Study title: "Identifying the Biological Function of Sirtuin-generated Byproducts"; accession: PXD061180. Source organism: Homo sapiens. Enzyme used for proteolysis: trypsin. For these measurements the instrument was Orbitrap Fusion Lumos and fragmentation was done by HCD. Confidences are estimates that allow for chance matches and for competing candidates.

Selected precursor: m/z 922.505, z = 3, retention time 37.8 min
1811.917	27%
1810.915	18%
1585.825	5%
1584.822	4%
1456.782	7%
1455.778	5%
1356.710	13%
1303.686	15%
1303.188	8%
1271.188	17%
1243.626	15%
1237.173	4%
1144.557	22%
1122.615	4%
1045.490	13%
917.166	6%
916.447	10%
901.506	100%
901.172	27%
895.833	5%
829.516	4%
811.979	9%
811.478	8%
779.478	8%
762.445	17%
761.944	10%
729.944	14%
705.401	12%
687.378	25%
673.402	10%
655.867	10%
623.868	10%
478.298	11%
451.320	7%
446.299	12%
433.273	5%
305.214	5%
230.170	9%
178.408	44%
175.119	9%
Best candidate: [TMTpro]-M[Oxidation]AK[TMTpro]PEEVLVVENDQGEVVR (confidence 99%)
Mods: a TMTpro tag on the N-terminus, oxidation on M1 and a TMTpro tag on K3 | Formula: C107[13C]14H203N27[15N]4O39S | Share of listed intensity explained: 50% | Backbone bonds with an ion: 10 of 18 | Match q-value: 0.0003 | Protein: Exportin-1 (XPO1, O14980) | Location: 424-442 | Residues the ladder does not order: M1-K3, P4-E5, N12-D13, Q14-V18
Fragment annotation: 175.12 -> y1 +R, 687.38 -> y6, 916.45 -> y8 +ND, 1045.49 -> y9 +E, 1144.56 -> y10 +V, 1243.63 -> y11 +V, 1356.71 -> y12 +L, 1455.78 -> y13 +V, 1584.82 -> y14 +E, 1810.92 -> y16 +PE, 478.30 -> b3++ +[TMTpro]-M[Oxidation]AK[TMTpro], 655.87 -> b6++ +PEE, 705.40 -> b7++ +V, 761.94 -> b8++ +L, 811.48 -> b9++ +V, 901.17 -> p-CH4SO+++, 305.21 -> whole tag, 762.45 -> b8++ isotope, 811.98 -> b9++ isotope, 1456.78 -> y13 isotope, 1585.83 -> y14 isotope, 1811.92 -> y16 isotope